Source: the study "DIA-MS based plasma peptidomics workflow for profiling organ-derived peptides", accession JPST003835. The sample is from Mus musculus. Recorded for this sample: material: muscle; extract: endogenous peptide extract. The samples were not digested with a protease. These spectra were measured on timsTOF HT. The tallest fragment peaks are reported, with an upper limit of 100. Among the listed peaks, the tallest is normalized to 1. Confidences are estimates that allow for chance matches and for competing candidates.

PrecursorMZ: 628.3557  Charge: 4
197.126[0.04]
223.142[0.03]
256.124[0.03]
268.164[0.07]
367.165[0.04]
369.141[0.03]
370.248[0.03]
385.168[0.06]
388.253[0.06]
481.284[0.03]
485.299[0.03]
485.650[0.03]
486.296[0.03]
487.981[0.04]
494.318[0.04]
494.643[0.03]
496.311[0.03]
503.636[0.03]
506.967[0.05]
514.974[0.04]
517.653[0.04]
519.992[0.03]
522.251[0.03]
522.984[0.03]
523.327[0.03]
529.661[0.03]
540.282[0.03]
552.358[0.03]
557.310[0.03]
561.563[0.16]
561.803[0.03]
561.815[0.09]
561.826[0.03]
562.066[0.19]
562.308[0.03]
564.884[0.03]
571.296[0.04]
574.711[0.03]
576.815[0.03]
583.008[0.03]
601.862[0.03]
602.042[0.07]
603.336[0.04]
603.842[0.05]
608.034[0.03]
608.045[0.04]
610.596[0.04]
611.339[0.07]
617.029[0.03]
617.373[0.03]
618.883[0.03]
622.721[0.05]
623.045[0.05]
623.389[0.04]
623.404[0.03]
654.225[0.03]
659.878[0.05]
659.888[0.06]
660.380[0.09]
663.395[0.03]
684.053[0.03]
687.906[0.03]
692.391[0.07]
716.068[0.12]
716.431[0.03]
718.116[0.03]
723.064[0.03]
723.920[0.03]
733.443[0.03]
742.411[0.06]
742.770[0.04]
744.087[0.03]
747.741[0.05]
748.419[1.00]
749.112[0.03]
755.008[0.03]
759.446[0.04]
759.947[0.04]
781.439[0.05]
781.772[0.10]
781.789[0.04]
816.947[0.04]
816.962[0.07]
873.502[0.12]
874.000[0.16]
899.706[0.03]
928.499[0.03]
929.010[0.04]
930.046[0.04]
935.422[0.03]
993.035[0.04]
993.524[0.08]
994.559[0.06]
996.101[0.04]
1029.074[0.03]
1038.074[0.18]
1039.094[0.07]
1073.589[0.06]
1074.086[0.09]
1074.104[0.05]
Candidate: APVPASELLDAKILSRAQFDQLK
Estimated probability: 99%
Modifications: none | Monoisotopic mass: 2509.3904 Da | Backbone bonds with an ion: 14 of 22 | Source protein: Plectin (Plec, Q9QXS1) | Protein's organism: Mus musculus | Measured neutral mass: 2509.394 Da
Peaks accounted for:
b3: 268.164
y3: 388.253
y20^4: 561.563
y20^4 13C: 561.815
y20^4 13C2: 562.066
y10^2: 603.336
y10^2 13C: 603.842
y22^4: 610.596
internal-PASELL: 611.339
y11^2: 659.878
y18^3: 692.391
y19^3: 716.068
y12^2: 723.920
y20^3: 748.419
y13^2: 759.446
y13^2 13C: 759.947
y21^3: 781.439
y21^3 13C: 781.772
y14^2: 816.962
y15^2: 873.502
y15^2 13C: 874.000
y16^2: 930.046
b10: 993.524
y17^2: 994.559
y18-H2O^2: 1029.074
y18^2: 1038.074
y19^2: 1073.589
y19^2 13C: 1074.086